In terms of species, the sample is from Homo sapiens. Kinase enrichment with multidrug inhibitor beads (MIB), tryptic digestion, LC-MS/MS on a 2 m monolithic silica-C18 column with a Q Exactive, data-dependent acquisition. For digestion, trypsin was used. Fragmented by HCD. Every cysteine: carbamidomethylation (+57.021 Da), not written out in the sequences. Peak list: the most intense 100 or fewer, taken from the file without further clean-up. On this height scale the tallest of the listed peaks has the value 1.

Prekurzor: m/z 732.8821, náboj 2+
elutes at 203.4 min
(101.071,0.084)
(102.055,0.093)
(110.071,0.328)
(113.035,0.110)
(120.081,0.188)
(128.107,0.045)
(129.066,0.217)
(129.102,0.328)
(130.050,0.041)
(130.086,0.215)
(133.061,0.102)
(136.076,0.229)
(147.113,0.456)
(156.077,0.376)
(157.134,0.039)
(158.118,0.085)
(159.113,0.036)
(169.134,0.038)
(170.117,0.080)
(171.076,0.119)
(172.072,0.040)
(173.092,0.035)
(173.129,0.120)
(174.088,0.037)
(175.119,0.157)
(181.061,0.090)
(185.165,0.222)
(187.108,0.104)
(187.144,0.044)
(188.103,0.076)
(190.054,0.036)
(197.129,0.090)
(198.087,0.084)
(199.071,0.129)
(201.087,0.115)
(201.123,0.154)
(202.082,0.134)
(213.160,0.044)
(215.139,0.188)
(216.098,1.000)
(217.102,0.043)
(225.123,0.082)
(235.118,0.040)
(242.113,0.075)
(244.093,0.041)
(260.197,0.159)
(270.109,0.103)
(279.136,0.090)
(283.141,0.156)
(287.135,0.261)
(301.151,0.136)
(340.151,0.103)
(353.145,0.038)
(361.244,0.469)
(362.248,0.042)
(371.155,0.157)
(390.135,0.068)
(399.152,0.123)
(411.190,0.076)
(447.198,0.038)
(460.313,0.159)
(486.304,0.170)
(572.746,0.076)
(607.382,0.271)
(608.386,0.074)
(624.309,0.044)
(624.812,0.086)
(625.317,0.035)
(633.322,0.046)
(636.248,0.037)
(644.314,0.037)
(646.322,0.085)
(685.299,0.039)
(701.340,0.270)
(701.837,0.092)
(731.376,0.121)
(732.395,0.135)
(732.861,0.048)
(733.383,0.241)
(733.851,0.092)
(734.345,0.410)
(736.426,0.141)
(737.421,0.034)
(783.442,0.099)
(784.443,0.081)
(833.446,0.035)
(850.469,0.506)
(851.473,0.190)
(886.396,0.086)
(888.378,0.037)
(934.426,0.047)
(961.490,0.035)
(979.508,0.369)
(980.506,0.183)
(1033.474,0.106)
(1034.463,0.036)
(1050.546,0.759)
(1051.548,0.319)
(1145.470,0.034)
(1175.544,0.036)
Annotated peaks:
1050.546  y9
850.469  y7
361.244  y3
147.113  y1
979.508  y8
129.102  y1-18
1051.548  y9 isotope
607.382  y5
287.135  internal TNA
130.086  y1-17
851.473  y7 isotope
120.081  immonium F
980.506  y8 isotope
460.313  y4
260.197  y2
736.426  y6
102.055  immonium E
624.812  y11-17^2+
608.386  y5 isotope
633.322  y11^2+
362.248  y3 isotope
833.446  y7-17
625.317  y11-17^2+ isotope
961.490  y8-18
Ranked matches:
1) (carb)-RTNAENEFVTIK (prob. 90%)
Modifications: carbamylation on the N-terminus; Molecular formula: C62H101N19O22; Calculated monoisotopic mass: 1463.7369 Da; Protein: Keratin, type II cytoskeletal 1 (KRT1, P04264); Protein's organism: Homo sapiens; Observed mass: 1463.750 Da